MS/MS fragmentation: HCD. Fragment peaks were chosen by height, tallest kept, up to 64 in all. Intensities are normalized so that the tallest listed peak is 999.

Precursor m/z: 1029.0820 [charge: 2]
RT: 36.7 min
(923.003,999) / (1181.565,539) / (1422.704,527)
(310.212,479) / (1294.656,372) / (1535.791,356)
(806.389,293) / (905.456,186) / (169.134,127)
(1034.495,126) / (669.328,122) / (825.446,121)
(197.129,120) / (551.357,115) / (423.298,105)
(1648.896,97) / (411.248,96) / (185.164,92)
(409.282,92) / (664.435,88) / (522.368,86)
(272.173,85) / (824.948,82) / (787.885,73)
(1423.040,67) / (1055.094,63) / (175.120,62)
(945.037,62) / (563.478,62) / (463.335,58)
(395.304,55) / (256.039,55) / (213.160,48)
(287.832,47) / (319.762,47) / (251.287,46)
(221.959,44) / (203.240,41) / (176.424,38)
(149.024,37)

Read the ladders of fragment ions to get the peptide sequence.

The precursor ion at m/z 1029.0820 carries charge 2+, so its neutral mass is 2056.149 Da.

y series, read from the C-terminus, beginning at water plus a proton (19.018):
y1 175.120: +156.102 = R
y3 411.248: +236.128 = a gap that could be H + V
y5 669.328: +258.080 = tentatively E + E
y6 806.389: +137.061 = H
y7 905.456: +99.067 = V
y8 1034.495: +129.039 = E
y9 1181.565: +147.070 = F
y10 1294.656: +113.091 = L/I
y11 1422.704: +128.048 = Q
y12 1535.791: +113.087 = L/I
From the last y ion to the whole peptide (MH+): 521.37 = a stretch of undetermined residues

The b-ion series, read from the N-terminus, with a start of 1.007 (one proton):
b2 213.160: +212.153 = a gap that could be L/I + V
b3 310.212: +97.052 = P
b4 409.282: +99.070 = V
b5 522.368: +113.086 = L/I

These steps get as far as [gap 212.153]PVLLQLFEVH[gap 258.080][gap 236.128]R, leaving the gaps open. Each L may be isoleucine.

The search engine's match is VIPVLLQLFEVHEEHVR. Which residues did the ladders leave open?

212.153 = VI (calculated 212.152)
258.080 = EE (calculated 258.085)
236.128 = HV (calculated 236.127)
Its calculated mass is 2056.147 Da, and the precursor gives 2056.149.

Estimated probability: 0.99
Interpreted peaks: 923.00 = y15^2, 1181.57 = y9, 1422.70 = y11, 310.21 = b3, 1294.66 = y10, 1535.79 = y12, 806.39 = y6, 905.46 = y7, 169.13 = int. PV-CO, 1034.50 = y8, 669.33 = y5, 825.45 = y13^2+i, 197.13 = int. PV, 551.36 = int. PVLLQ, 423.30 = int. IPVL, 1648.90 = y13, 411.25 = y3, 185.16 = a2, 409.28 = b4, 664.44 = int. PVLLQL, 522.37 = b5, 824.95 = y13^2, 175.12 = y1, 213.16 = b2